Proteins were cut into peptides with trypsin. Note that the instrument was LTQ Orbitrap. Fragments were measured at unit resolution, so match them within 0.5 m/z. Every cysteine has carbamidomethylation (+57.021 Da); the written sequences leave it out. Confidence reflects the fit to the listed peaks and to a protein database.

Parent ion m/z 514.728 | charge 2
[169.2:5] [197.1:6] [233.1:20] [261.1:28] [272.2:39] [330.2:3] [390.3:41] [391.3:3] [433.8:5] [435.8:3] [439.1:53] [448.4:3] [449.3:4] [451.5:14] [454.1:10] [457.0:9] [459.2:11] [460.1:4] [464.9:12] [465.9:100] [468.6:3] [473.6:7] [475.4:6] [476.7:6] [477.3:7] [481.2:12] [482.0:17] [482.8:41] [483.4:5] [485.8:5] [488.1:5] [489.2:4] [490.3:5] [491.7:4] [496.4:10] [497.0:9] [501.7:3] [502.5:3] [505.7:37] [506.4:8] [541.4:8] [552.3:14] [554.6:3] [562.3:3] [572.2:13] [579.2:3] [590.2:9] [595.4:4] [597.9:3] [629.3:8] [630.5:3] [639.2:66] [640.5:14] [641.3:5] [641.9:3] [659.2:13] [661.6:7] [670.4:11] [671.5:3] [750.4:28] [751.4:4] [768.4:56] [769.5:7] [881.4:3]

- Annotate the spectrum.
  272.2 is y2, 439.1 is y3, 552.3 is y4, 639.2 is y5, 768.4 is y6, 881.4 is y7, 261.1 is b2, 390.3 is b3, 590.2 is b5, 454.1 is y4-98, 541.4 is y5-98, 670.4 is y6-98, 459.2 is b4-18, 572.2 is b5-18, 659.2 is b6-98, 233.1 is a2, 562.3 is a5, 465.9 is p-98^2, 505.7 is p-18^2, 391.3 is b3 isotope, 460.1 is b4-18 isotope, 671.5 is y6-98 isotope, 769.5 is y6 isotope

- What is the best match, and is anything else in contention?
  M(+15.99)LESIS(+79.97)PR 99%